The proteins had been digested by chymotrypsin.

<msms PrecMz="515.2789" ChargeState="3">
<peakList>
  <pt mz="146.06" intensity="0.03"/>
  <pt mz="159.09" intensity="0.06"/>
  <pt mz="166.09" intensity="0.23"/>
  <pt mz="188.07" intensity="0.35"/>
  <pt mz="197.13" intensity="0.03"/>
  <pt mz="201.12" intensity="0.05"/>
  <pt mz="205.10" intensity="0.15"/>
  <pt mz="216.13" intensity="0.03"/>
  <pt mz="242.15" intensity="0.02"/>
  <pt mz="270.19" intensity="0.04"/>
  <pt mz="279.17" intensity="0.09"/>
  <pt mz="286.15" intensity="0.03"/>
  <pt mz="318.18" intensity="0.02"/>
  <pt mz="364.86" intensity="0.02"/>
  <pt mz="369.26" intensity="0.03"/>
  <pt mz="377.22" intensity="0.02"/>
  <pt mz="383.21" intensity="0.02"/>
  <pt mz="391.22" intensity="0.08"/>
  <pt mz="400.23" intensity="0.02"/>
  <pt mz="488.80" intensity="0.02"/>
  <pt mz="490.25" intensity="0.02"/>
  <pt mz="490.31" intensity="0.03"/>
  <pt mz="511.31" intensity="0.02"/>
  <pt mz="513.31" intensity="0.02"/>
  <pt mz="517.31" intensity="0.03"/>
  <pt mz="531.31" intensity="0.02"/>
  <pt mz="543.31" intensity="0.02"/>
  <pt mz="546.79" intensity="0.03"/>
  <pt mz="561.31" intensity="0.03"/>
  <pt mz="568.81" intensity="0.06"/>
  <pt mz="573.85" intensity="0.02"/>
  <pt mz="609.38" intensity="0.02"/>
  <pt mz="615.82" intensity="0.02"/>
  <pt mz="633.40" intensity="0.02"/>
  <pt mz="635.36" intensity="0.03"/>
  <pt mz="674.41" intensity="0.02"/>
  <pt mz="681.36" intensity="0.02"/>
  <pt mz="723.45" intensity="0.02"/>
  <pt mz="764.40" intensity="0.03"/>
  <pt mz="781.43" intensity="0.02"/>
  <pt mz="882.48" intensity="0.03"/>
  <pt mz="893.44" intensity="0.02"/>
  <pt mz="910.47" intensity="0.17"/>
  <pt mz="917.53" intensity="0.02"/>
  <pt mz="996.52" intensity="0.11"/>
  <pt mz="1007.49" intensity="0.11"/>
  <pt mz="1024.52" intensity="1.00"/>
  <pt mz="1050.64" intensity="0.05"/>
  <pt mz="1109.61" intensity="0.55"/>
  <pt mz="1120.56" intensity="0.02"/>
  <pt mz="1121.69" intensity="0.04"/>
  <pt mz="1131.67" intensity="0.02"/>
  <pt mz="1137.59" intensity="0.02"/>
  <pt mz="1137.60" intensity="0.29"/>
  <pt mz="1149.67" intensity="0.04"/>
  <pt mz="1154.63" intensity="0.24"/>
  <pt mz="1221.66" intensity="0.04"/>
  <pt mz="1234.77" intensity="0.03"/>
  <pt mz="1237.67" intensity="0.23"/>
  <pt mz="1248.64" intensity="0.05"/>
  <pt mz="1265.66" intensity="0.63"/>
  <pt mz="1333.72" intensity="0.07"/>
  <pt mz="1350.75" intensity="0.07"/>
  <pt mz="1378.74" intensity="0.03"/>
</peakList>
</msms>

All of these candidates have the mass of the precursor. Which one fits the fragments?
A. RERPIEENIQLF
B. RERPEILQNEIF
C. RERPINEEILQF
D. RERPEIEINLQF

Option A, RERPIEENIQLF.

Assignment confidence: 99%
Peaks accounted for: y1 166.09 | y2 279.17 | b2 286.15 | b6 781.43 | b6 2+ 391.22 | b7 910.47 | b8 1024.52 | b9 1137.60 | b10 1265.66 | b11 1378.74 | b5-NH3 635.36 | b5-NH3 2+ 318.18 | b6-NH3 764.40 | b7-NH3 893.44 | b8-NH3 1007.49 | b10-NH3 1248.64 | b11-NH3 2+ 681.36 | a7 882.48 | a8 996.52 | a9 1109.61 | a10 1237.67 | a11 1350.75 | int. IQ 242.15